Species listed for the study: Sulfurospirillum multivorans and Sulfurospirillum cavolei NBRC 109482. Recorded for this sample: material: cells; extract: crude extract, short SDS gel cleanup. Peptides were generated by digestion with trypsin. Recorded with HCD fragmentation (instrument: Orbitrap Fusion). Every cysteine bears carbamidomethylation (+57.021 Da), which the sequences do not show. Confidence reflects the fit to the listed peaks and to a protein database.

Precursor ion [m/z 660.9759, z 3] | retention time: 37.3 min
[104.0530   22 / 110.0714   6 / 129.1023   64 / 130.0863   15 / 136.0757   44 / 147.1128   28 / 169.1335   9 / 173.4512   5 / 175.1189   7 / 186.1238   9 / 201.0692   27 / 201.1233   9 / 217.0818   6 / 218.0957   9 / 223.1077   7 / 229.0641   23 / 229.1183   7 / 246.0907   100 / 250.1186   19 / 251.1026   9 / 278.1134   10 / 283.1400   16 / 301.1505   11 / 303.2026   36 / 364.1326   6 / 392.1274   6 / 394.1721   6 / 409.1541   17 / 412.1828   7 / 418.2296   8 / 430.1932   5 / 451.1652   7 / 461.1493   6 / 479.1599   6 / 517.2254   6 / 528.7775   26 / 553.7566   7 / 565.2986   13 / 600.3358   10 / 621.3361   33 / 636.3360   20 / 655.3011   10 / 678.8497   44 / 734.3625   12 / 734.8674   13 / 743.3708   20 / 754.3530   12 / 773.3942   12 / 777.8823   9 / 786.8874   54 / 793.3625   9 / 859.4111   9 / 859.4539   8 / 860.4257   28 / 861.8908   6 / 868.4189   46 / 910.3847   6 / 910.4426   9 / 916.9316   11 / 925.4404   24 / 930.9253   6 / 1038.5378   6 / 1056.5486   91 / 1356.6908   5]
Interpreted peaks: b2 = 246.09 | y10 = 1056.55 | y1-H2O = 129.10 | y15^2+ = 786.89 | y16^2+ = 868.42 | imm Y = 136.08 | y13^2+ = 678.85 | y3 = 303.20 | y12^2+ = 621.34 | y1 = 147.11 | y8 = 860.43 | y10^2+ = 528.78 | y17^2+ = 925.44 | b2-NH3 = 229.06 | imm M = 104.05 | y6 = 636.34 | y14^2+ = 743.37 | internal-NY-CO = 250.12 | b3 = 409.15 | y1-NH3 = 130.09 | y5 = 565.30 | y14-H2O^2+ isotope = 734.87 | y7 = 773.39 | y14-H2O^2+ = 734.36 | y17-NH3^2+ = 916.93 | internal-N[Deamidated]GK = 301.15 | internal-NY = 278.11 | prec-NH3^3+ = 655.30 | a2 = 218.10 | y16-H2O^2+ = 859.41 | internal-GK = 186.12 | y15-H2O^2+ = 777.88 | internal-YS = 251.10 | y4 = 418.23 | internal-YS-CO = 223.11 | imm H = 110.07 | b4-NH3 = 479.16 | y10-H2O = 1038.54 | b3-NH3 = 392.13 | internal-SE = 217.08 | internal-EN[Deamidated]GK = 430.19 | y13 = 1356.69
Matches: {"MNYSEN[Deamidated]GKPVSHAFDGVK": "99%"}
Modifications: deamidation on N6; Calculated monoisotopic mass: 1979.9047 Da; Share of listed intensity explained: 83%; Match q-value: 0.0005